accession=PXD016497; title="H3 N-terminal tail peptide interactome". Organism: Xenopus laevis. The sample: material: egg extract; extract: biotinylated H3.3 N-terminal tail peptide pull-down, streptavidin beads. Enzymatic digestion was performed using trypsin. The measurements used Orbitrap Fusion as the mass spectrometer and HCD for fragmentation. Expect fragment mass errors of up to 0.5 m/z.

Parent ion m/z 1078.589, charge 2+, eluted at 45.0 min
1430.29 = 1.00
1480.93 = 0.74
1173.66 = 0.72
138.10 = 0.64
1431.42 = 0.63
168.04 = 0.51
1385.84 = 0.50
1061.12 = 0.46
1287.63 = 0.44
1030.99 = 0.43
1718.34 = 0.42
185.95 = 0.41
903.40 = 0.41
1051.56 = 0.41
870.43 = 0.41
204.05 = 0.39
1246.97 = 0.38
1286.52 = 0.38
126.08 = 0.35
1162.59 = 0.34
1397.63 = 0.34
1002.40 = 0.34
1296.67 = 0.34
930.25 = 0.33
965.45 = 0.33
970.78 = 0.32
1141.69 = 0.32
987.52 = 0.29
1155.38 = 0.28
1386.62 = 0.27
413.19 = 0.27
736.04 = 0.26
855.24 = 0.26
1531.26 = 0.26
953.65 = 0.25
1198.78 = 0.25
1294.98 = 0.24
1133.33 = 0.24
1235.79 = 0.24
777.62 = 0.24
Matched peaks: 870.43 b_8, 903.40 y_9, 1002.40 y_10, 1155.38 y_12-NH3, 1235.79 b_13-H2O, 1286.52 y_14, 1385.84 y_15, 1397.63 b_15
Peptide matches:
* TKEQANVVGGAVVSGVNQVATK [0.60]
Measured neutral mass: 2155.163 Da